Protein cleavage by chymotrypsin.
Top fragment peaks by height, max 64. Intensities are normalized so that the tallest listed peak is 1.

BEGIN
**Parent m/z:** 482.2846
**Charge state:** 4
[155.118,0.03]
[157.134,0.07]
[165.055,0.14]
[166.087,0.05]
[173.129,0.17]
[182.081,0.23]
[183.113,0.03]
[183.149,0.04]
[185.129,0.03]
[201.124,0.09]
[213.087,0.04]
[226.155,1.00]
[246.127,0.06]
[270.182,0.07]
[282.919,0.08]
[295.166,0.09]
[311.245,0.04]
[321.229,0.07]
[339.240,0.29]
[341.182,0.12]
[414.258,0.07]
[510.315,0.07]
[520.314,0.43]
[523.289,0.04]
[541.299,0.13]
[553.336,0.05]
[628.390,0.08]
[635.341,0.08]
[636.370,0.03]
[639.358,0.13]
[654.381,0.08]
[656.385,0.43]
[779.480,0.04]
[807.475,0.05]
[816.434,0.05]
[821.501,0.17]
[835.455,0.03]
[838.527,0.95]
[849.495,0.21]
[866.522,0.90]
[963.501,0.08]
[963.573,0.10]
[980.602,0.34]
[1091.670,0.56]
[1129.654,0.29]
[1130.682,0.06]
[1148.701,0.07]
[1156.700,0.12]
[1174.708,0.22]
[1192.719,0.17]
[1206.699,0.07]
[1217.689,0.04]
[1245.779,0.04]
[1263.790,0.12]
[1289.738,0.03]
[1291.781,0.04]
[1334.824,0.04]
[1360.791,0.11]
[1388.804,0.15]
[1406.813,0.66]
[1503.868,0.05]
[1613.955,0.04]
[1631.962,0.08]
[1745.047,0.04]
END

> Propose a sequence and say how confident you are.
RTRIEPIPKTVDPKLY - near certain

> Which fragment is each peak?
182.081: y1, 295.166: y2, 520.314: y4, 635.341: y5, 835.455: y7, 414.258: b3, 656.385: b5, 866.522: b7, 963.573: b8, 1091.670: b9, 1192.719: b10, 1291.781: b11, 1406.813: b12, 1503.868: b13, 1631.962: b14, 1745.047: b15, 510.315: b4-NH3, 639.358: b5-NH3, 849.495: b7-NH3, 1174.708: b10-H2O, 1388.804: b12-H2O, 1613.955: b14-H2O, 807.475: b14-H2O²⁺, 628.390: a5, 838.527: a7, 1263.790: a11, 173.129: int(TV-CO), 183.113: int(TV-H2O), 201.124: int(TV), 213.087: int(DP), 226.155: int(PK), 339.240: int(IPK), 341.182: int(DPK), 541.299: int(PKTVD)

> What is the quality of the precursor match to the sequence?
That is an error of -0.3 ppm, since the calculated m/z is 482.2847.

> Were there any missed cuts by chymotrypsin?
1, C-terminal to L15.

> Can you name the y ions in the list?
y1, y2, y4, y5 and y7.

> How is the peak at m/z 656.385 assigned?
m/z 656.385, ion b5, the first 5 residues (RTRIE), charge 1+.